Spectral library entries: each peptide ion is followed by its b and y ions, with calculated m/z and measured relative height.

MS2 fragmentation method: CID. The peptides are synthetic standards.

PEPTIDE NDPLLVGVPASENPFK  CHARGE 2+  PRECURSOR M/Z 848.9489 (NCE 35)
294.181 1 y2
327.130 1 b3
391.234 2 y3
440.214 3 b4
445.224 1 y8(2+)
505.277 2 y4
523.269 1 y10(2+)
553.298 20 b5
634.320 2 y5
652.366 55 b6
685.888 1 y13(2+)
709.388 9 b7
721.352 2 y6
734.414 40 y14(2+)
792.389 5 y7
808.456 62 b8
889.441 100 y8
905.509 1 b9
976.546 2 b10
988.510 12 y9
1045.531 92 y10
1063.578 1 b11
1144.600 36 y11
1192.621 2 b12
1257.684 8 y12
1306.664 3 b13
1370.768 1 y13
1403.717 1 b14
1467.821 1 y14
1550.785 1 b15
1582.848 1 y15

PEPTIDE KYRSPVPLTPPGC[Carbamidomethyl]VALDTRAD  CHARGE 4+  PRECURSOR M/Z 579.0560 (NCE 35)
181.095 1 y3(2+)
205.082 3 y2
211.455 1 b5(3+)
244.478 1 b6(3+)
268.153 1 b4(2+)
276.829 1 b7(3+)
289.132 1 y5(2+)
292.166 1 b2
314.524 1 b8(3+)
316.679 1 b5(2+)
345.674 6 y6(2+)
348.206 1 b9(3+)
361.183 6 y3
366.214 2 b6(2+)
380.557 1 b10(3+)
381.193 10 y7(2+)
430.727 6 y8(2+)
431.915 1 b12(3+)
448.267 1 b3
462.231 58 y4
471.282 4 b8(2+)
485.259 5 b13(3+)
510.743 2 y9(2+)
521.806 5 b9(2+)
535.299 12 b4
539.253 2 y10(2+)
570.332 11 b10(2+)
579.655 1 b16(3+)
617.998 26 b17(3+)
632.352 2 b5
636.306 1 y12(2+)
647.369 5 b12(2+)
674.686 3 y19(3+)
690.342 44 y6
703.714 59 b19(3+)
727.385 60 b13(2+)
727.393 60 b20(3+)
731.420 3 b6
743.372 7 y14(2+)
761.379 26 y7
776.919 52 b14(2+)
812.437 100 b15(2+)
828.473 1 b7
841.433 1 y16(2+)
860.447 4 y8
926.493 1 b17(2+)
933.475 1 y18(2+)
941.557 1 b8
1011.525 1 y19(2+)
1020.478 1 y9
1042.604 1 b9
1077.499 1 y10
1139.657 1 b10
1174.552 1 y11

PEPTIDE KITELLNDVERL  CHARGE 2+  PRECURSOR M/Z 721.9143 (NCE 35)
242.186 4 b2
288.203 10 y2
343.234 3 b3
349.726 1 b6(2+)
373.196 1 y6(2+)
417.246 10 y3
464.261 1 b8(2+)
472.277 5 b4
486.280 1 y8(2+)
516.314 49 y4
578.316 1 b10(2+)
585.361 17 b5
601.325 1 y10(2+)
631.341 18 y5
656.367 39 b11(2+)
698.445 29 b6
745.384 61 y6
812.488 5 b7
858.468 74 y7
927.515 32 b8
971.552 46 y8
1026.583 7 b9
1100.595 22 y9
1155.626 12 b10
1201.642 100 y10
1311.727 1 b11
1314.726 31 y11

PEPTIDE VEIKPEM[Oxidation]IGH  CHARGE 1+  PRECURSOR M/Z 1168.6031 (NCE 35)
342.202 1 b3
473.218 3 y4
602.260 1 y5
696.393 8 b6
699.313 100 y6
827.408 22 y7
843.428 7 b7
940.492 83 y8
956.512 28 b8
1013.534 36 b9